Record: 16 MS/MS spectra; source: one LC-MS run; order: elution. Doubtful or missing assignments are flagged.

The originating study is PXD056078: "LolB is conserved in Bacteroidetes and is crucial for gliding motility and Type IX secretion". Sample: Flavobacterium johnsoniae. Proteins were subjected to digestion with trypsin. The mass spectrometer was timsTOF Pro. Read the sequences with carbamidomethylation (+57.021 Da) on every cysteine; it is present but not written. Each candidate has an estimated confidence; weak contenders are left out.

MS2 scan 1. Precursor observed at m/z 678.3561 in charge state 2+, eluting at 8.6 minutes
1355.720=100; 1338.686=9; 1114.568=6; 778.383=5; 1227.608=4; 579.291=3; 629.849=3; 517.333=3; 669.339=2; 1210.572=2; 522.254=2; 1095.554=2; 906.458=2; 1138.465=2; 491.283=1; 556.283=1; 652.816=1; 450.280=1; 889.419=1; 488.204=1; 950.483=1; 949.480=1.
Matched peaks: y5 (579.29), y7 (778.38), y8 (906.46), y9^2 (522.25), y11 (1227.61), b4 (450.28), b10 (1095.55), y8-NH3 (889.42), precursor (1355.72)
Leading candidate: KIAHQAQGNFNK [90%]
Elemental formula: C59H94N20O17; Error: -9.5 ppm

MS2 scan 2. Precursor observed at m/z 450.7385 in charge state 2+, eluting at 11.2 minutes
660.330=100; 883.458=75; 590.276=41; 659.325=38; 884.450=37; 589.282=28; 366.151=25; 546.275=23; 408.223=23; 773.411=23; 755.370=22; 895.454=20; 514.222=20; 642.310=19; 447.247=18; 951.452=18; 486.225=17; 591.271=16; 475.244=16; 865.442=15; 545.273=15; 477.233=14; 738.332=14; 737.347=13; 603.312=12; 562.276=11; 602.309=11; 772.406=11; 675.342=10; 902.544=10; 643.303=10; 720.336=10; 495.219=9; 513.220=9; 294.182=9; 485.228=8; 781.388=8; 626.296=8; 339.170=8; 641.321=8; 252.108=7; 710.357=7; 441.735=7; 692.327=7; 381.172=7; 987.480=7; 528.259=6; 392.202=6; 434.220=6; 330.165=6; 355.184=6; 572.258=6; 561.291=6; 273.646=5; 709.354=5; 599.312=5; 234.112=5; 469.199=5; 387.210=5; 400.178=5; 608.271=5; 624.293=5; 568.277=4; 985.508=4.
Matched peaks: y2 (294.18), y3 (408.22), y4 (545.27), y5 (602.31), y6 (659.33), y6^2 (330.17), y7 (772.41), y4-NH3 (528.26), y7-NH3 (755.37), b4-NH3 (339.17), b5-H2O (475.24), b6-H2O (589.28), b6-NH3 (590.28), precursor-H2O^2 (441.74), int. GGH (252.11), int. GGHN (366.15)
Leading candidate: QLGGHNFK [99%]
Elemental formula: C40H61N13O11; Error: +1.2 ppm

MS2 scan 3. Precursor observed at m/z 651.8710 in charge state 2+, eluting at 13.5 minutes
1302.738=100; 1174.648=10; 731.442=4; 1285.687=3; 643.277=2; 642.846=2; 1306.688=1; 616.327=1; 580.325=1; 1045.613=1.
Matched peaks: y6 (731.44), y9 (1045.61), y10 (1174.65), precursor (1302.74)
Leading candidate: KENSIVTEVRK [90%]
Elemental formula: C55H99N17O19; Error: -2.2 ppm; Protein: Chromosome segregation protein (SAMN05444388_105335, A0A1M5PDV7)

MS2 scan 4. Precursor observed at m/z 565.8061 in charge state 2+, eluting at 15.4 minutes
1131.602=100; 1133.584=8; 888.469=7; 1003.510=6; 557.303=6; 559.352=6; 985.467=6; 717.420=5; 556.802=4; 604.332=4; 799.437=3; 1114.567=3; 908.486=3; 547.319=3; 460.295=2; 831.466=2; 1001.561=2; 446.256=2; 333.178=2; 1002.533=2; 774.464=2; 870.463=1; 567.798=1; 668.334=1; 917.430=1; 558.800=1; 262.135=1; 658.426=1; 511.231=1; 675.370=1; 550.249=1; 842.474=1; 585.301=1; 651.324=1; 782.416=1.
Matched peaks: y4 (460.30), y5 (559.35), y6 (658.43), y8 (888.47), y9 (1001.56), y8-H2O (870.46), precursor-H2O^2 (556.80), precursor-NH3^2 (557.30)
Leading candidate: EIDDVVANKK [99%]
Elemental formula: C48H83N13O18; Error: -0.2 ppm; Protein: histidine kinase (Fjoh_3202, A5FEZ5)

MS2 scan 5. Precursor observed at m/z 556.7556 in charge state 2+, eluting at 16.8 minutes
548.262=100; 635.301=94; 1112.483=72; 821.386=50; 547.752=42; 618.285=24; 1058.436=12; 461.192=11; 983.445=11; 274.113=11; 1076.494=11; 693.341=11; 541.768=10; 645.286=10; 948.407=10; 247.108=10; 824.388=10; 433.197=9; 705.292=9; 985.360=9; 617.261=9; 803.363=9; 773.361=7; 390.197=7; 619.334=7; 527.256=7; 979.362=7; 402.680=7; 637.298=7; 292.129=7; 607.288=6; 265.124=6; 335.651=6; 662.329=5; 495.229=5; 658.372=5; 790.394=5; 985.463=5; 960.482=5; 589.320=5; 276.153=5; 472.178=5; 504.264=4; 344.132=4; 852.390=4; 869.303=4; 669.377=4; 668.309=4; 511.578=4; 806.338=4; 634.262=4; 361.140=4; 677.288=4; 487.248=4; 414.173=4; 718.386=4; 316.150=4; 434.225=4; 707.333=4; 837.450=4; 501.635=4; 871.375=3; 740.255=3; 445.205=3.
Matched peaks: y3 (390.20), y5 (548.26), y6 (635.30), y7 (821.39), b2 (292.13), y6-NH3 (618.29), y7-H2O (803.36), y7-NH3^2 (402.68), b5-H2O (634.26), b6-H2O (705.29), precursor-H2O^2 (547.75)
Leading candidate: QYWSSAENK [95%]
Elemental formula: C49H69N13O17; Error: +2.9 ppm; Protein: Carbohydrate family 9 binding domain-like (SAMN05444388_101140, A0A1M5FWE4)

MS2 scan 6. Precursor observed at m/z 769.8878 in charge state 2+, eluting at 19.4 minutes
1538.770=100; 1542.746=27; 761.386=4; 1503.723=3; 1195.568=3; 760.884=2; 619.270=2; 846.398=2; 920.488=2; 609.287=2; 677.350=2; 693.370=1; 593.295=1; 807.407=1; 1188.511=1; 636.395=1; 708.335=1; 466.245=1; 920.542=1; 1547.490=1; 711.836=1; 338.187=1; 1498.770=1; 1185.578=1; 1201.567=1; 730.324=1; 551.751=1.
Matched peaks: y5 (619.27), y7 (846.40), b3 (338.19), b4 (466.25), b6 (693.37), b7 (807.41), b8 (920.49), precursor-H2O^2 (760.88), precursor-NH3^2 (761.39)
Leading candidate: HSIQNLNISNENR [90%]
Elemental formula: C62H103N23O23; Error: +0.9 ppm; Protein: Methyltransferase domain-containing protein (SAMN05444388_101422, A0A1M5GI37)

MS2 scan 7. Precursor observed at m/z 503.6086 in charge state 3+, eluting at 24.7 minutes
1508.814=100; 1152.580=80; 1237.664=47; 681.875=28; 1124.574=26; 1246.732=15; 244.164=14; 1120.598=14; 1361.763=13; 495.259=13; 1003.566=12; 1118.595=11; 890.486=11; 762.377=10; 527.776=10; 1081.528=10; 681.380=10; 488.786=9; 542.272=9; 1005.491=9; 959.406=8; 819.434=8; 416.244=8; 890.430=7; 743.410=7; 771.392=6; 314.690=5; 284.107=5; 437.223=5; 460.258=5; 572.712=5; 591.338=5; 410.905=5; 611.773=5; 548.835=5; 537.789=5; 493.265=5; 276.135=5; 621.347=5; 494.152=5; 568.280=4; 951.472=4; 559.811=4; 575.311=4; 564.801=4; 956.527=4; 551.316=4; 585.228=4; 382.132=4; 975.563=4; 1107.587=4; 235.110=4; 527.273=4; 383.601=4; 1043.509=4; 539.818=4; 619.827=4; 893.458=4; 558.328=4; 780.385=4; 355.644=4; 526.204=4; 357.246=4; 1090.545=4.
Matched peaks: y2 (244.16), y3 (357.25), y9^2 (559.81), y10 (1246.73), y10^3 (416.24), y11 (1361.76), y11^2 (681.38), b8 (1081.53), b9 (1152.58), b9-NH3^2 (568.28), a2 (235.11), a9 (1124.57), precursor (1508.81)
Leading candidate: FDKLREEYAIPK [99%]
Elemental formula: C70H109N17O20; Error: +0.3 ppm

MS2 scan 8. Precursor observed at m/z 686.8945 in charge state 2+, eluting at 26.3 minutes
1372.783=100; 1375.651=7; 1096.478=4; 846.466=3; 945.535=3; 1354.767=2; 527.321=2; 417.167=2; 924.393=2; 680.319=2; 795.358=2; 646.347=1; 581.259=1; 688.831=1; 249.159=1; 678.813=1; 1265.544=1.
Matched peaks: y8 (646.35), y10 (846.47), y11 (945.54), b5 (527.32), precursor (1372.78)
Leading candidate: KGEIVSIVGASGAGK [60%]
Probable second peptide in the scan: YITAEDVGM(+15.99)ETK (2+, m/z 686.82): y5 (581.26), y7 (795.36), y8 (924.39), y10 (1096.48)

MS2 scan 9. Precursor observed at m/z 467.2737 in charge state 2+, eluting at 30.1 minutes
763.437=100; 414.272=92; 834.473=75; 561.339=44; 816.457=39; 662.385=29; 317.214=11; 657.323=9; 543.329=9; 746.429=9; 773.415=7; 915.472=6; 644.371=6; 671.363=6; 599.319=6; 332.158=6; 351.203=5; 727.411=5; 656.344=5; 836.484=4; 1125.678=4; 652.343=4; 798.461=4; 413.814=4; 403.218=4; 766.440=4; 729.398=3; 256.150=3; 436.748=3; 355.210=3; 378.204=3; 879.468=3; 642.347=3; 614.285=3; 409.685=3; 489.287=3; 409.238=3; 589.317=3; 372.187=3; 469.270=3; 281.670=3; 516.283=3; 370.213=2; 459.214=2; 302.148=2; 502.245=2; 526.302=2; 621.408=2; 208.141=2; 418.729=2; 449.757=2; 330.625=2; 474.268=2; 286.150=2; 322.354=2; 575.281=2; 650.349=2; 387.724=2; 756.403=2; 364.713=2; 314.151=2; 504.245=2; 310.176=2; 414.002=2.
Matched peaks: y3 (317.21), y4 (414.27), y5 (561.34), y6 (662.39), y7 (763.44), y8 (834.47), y6-H2O (644.37), y8-H2O (816.46), b6-H2O (599.32), b7-H2O (656.34), int. FPG (302.15)
Leading candidate: VATTFPGIK [99%]
Elemental formula: C44H72N10O12; Error: -0.3 ppm; Protein: TonB-dependent Receptor Plug Domain (SAMN05444388_101504, A0A1M5GPF1)

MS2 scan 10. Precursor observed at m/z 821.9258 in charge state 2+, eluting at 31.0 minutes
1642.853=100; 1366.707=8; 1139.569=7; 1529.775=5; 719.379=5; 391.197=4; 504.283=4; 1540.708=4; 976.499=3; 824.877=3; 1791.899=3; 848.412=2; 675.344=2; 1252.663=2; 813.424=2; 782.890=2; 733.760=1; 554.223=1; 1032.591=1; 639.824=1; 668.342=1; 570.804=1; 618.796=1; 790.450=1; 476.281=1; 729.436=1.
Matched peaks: y6 (719.38), y7 (848.41), y8 (976.50), y9 (1139.57), y10 (1252.66), y11 (1366.71), y12 (1529.78), b3 (391.20), b4 (504.28), b10^2 (639.82), b11^2 (675.34), precursor-NH3^2 (813.42), precursor (1642.85)
Leading candidate: IYNIYKEPQEAFK [99%]
Elemental formula: C78H115N17O22; Error: -2.0 ppm; Protein: Helix-turn-helix domain-containing protein (SAMN05444388_101657, A0A1M5H1C5)

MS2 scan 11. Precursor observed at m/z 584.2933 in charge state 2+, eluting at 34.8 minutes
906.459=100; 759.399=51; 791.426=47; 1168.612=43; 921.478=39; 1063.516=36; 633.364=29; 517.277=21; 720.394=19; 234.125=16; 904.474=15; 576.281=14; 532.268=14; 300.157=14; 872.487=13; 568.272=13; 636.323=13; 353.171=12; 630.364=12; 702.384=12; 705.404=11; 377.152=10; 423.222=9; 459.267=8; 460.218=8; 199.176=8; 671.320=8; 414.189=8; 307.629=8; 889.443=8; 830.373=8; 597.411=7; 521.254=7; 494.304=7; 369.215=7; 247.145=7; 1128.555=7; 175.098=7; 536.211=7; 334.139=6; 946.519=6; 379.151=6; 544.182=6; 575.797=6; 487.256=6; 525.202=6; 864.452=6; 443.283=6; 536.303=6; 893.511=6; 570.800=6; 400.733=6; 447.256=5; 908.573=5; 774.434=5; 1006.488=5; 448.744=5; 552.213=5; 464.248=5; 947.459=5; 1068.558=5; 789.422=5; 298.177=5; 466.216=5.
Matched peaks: y3 (423.22), y4 (536.30), y5 (633.36), y6 (720.39), y7 (791.43), y8 (906.46), b3 (377.15), y6-H2O (702.38), y8-NH3 (889.44), a2 (234.13), int. SPI (298.18), int. FDA (334.14), int. ASPI (369.22), int. PIFE (487.26)
Leading candidate: NFDASPIFEK [99%]
Elemental formula: C54H78N12O17; Error: +9.6 ppm; Protein: Beta-ketoacyl-ACP synthase II (Fjoh_4313, A5FBV0)

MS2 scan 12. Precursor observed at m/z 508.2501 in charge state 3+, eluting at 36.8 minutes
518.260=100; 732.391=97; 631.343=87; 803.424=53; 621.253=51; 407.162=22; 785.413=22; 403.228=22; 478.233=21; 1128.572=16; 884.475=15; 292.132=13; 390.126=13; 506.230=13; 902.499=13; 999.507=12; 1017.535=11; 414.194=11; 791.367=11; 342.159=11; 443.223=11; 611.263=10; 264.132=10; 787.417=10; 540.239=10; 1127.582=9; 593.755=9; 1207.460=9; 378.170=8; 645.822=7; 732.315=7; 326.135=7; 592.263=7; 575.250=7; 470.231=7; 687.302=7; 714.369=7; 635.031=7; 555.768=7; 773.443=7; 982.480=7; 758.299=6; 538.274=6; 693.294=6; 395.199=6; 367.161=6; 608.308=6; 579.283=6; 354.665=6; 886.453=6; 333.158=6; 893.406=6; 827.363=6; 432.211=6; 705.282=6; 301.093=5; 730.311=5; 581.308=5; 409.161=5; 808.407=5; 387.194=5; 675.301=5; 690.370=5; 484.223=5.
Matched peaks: y3 (403.23), y4 (518.26), y5 (631.34), y6 (732.39), y7 (803.42), y8 (902.50), y9 (1017.54), b3 (378.17), b4 (506.23), b5 (621.25), b7 (791.37), y6-H2O (714.37), y7-H2O (785.41), y8-H2O (884.48), y9-H2O (999.51), y10-H2O (1127.58), y10-NH3 (1128.57), y11-H2O^2 (645.82), a4 (478.23), int. YQ (292.13)
Leading candidate: DVYQDVATIDVER [99%]
Elemental formula: C65H103N17O25; Error: -1.7 ppm

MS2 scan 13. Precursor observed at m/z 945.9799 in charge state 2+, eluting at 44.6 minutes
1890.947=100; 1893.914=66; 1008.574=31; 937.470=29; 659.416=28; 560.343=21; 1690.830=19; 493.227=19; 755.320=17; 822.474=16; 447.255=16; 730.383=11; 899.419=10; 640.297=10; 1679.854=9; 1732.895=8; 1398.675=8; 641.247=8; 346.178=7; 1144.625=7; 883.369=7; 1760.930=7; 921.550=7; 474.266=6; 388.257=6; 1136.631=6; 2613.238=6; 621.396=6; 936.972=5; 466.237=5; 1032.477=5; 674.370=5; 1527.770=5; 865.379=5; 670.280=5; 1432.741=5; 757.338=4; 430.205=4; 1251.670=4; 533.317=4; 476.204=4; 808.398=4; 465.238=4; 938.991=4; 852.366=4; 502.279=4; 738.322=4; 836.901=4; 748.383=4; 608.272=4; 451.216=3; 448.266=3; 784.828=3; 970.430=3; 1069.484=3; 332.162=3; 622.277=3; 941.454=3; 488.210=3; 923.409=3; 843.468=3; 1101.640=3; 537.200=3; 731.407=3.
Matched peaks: y4 (447.26), y5 (560.34), y6 (659.42), y7 (822.47), y8 (921.55), y9 (1008.57), y10 (1136.63), y11 (1251.67), y13 (1527.77), y14 (1690.83), b4 (493.23), b5 (640.30), b6 (755.32), b7 (883.37), b8 (970.43), b9 (1069.48), y14-H2O^2 (836.90), b3-H2O (346.18), b5-H2O (622.28), b7-H2O (865.38), a4 (465.24), precursor-H2O^2 (936.97), precursor-NH3^2 (937.47), precursor (1890.95)
Leading candidate: LSYEFDQSVYVINSVK [99%]
Elemental formula: C87H131N19O28; Error: +2.2 ppm
Probable second peptide in the scan: LVFTASEIDNTEAIIQK (2+, m/z 946.50): y3 (388.26), b7 (748.38), y10 (1144.63), y15 (1679.85)

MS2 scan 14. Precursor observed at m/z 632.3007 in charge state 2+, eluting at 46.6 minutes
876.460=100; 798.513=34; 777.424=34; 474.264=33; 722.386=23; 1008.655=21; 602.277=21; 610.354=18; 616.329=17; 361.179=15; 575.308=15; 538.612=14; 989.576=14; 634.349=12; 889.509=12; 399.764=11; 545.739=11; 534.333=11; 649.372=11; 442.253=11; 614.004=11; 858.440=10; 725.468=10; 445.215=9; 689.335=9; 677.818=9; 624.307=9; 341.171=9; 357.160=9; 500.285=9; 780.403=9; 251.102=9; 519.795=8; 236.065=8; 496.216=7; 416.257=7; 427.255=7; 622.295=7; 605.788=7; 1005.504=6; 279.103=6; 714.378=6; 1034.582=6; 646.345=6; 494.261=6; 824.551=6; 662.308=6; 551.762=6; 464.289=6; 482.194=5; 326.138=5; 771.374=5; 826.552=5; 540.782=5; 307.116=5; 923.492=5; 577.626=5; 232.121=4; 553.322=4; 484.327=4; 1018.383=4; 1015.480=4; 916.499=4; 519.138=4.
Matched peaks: y3 (361.18), y4 (474.26), y5 (575.31), y6 (722.39), y8 (876.46), y9 (1005.50), y8-H2O (858.44)
Leading candidate: (-17.03)-QFEPGFTLGER [99%]
Elemental formula: C58H82N14O18; Error: -5.0 ppm; Protein: Ferredoxin--NADP reductase (Fjoh_1507, A5FJT9)

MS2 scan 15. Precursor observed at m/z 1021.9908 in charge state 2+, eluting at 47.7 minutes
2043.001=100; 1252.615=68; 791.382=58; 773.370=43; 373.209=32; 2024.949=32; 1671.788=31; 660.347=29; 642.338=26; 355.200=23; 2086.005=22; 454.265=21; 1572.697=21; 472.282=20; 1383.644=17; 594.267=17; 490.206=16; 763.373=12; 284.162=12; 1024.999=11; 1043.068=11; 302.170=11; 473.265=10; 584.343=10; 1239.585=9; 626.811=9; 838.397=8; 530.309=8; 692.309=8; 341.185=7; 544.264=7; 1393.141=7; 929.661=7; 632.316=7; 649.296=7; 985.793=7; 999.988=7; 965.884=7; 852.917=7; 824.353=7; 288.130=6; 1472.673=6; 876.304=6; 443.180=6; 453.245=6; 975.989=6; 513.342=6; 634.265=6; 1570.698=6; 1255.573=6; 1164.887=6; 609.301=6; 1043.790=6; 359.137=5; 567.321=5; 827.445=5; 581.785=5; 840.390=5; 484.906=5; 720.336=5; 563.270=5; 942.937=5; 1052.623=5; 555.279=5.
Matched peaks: y6 (594.27), y12 (1252.62), y12^2 (626.81), y13 (1383.64), b3 (302.17), b4 (373.21), b5 (472.28), b7 (660.35), b8 (791.38), y5-NH3 (490.21), b3-H2O (284.16), b4-H2O (355.20), b5-H2O (454.27), b7-H2O (642.34), b8-H2O (773.37)
Leading candidate: STIAVGMMPAELTFSSDGTK [90%]
Elemental formula: C87H143N21O31S2; Error: -1.5 ppm; Protein: 40-residue YVTN family beta-propeller repeat protein (Fjoh_3065, A5FFE0)

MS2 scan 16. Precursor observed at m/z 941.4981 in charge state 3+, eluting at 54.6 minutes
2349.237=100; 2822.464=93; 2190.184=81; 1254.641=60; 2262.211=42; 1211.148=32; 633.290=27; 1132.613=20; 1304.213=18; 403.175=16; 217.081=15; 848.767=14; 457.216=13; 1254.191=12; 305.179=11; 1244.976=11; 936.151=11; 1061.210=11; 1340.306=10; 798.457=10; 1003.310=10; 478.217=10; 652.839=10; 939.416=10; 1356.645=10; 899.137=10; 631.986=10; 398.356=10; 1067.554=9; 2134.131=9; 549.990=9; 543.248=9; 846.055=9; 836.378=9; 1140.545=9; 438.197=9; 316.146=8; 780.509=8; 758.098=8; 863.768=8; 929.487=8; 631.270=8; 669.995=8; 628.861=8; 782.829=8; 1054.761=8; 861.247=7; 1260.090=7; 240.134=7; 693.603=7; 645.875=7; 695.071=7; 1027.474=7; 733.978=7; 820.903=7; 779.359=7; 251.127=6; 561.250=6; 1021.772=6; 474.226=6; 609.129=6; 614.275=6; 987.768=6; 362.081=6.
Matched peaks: y14^2 (798.46), y18 (2134.13), y20 (2262.21), y21 (2349.24), y23^2 (1254.19), b2 (217.08), b3 (316.15), b4 (403.18), b5 (474.23), b6 (561.25), b6-H2O (543.25), b7-H2O (614.28), precursor (2822.46)
Leading candidate: SEVSASAGDYIFEPSKEEIVLTLIPK [90%]
Elemental formula: C128H204N28O43; Error: +3.1 ppm; Protein: ATP synthase gamma chain (atpG, A5FL19)